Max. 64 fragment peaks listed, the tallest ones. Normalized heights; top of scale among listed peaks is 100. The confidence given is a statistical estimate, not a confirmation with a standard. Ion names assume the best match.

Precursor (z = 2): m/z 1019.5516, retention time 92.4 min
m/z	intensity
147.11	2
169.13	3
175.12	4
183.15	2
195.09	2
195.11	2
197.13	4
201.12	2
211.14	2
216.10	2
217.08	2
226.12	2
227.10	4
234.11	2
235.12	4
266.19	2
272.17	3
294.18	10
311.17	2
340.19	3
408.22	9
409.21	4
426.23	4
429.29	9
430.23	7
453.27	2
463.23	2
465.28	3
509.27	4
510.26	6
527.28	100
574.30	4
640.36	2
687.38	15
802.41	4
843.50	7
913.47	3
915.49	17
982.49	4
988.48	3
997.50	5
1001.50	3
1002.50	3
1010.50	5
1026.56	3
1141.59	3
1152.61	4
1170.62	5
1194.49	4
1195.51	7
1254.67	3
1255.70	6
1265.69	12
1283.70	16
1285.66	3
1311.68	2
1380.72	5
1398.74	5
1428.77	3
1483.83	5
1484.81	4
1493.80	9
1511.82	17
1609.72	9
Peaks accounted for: {"y2 +NT": 234.11, "y4 +PV": 430.23, "y5 +P": 527.28, "y6 +L": 640.36, "y10": 1026.56, "b4": 463.23, "b7 +PEL": 802.41, "b8 +L": 915.49, "b10 +PE": 1141.59, "b11 +L": 1254.67, "b12 +G": 1311.68, "b13 +S": 1398.74, "b14 +L": 1511.82, "y2-H2O": 216.10, "y2-NH3": 217.08, "y5-H2O": 509.27, "y5-NH3": 510.26, "b13-H2O": 1380.72, "b14-H2O": 1493.80, "a2": 201.12, "a12": 1283.70, "int. PV-CO": 169.13, "int. LP-CO": 183.15, "int. PP": 195.11, "int. PV": 197.13, "int. LP": 211.14, "int. PE": 227.10, "int. PH": 235.12, "int. PPV": 294.18, "int. PVN": 311.17, "int. PEL": 340.19, "int. PPVN": 408.22, "int. PELL": 453.27, "int. PHPEL": 574.30, "int. PHPELL": 687.38}
Match: LDPHPELLPELGSLPPVNT (99%)
PTMs: none | Calculated mass: 2037.0783 Da | Error: +5.1 ppm | Matched intensity: 68% | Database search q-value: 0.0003 | Species: Homo sapiens | Residues whose order the peaks leave open: L1-H4, P5-L7, P16-V17, N18-T19

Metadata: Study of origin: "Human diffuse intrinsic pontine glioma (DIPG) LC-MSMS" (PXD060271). Taxonomy: Homo sapiens. Peptides were generated by digestion with trypsin. Fragmentation by HCD; spectra measured on Q Exactive HF.